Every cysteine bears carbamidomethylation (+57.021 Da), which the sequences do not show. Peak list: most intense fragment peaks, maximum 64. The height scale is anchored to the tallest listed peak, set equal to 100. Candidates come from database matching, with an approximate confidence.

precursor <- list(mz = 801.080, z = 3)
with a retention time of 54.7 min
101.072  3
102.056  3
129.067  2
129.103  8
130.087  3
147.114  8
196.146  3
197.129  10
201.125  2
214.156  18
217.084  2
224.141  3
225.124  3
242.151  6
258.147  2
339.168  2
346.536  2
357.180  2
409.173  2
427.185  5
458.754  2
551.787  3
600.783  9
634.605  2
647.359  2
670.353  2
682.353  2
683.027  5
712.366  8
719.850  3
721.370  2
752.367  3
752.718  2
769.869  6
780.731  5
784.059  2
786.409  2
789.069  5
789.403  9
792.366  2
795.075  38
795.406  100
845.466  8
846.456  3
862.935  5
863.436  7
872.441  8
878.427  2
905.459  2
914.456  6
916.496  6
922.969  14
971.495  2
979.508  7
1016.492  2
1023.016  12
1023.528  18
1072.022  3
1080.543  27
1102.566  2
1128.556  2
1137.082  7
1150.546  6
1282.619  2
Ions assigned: 795.406 = precursor-NH3³⁺; 795.075 = precursor-H2O³⁺; 1080.543 = y20²⁺; 214.156 = a2; 922.969 = y17²⁺; 872.441 = y16²⁺; 845.466 = y7; 129.103 = y1-H2O; 147.114 = y1; 863.436 = y16-H2O²⁺; 979.508 = y18²⁺; 1137.082 = y21²⁺; 242.151 = b2; 914.456 = y17-NH3²⁺; 916.496 = y8; 427.185 = b4-NH3; 1072.022 = y20-NH3²⁺; 225.124 = b2-NH3; 102.056 = E immonium; 101.072 = a1; 551.787 = y10²⁺; 224.141 = b2-H2O; 130.087 = y1-NH3; 357.180 = b3; 258.147 = y2-NH3; 682.353 = y19³⁺; 1102.566 = y10; 458.754 = y8²⁺; 201.125 = internal SL; 339.168 = b3-H2O; 217.084 = internal SE; 129.067 = internal AG
What it could be:
#1 QLDSLTARTPSEGEAGTQRQQK [fairly high]
Elemental formula: C97H165N33O38 | Intensity explained: 69% | Cleavages seen: 10 of 21 | Protein match: Valine--tRNA ligase, mitochondrial (VARS2, Q5ST30) | Stretches of unproven order: A7-E12, G13-E14, G16-Q21

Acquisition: Species of origin: Homo sapiens. Recorded for this sample: method: Q Exactive, LC-MS/MS. Proteins were digested with trypsin. These are HCD spectra.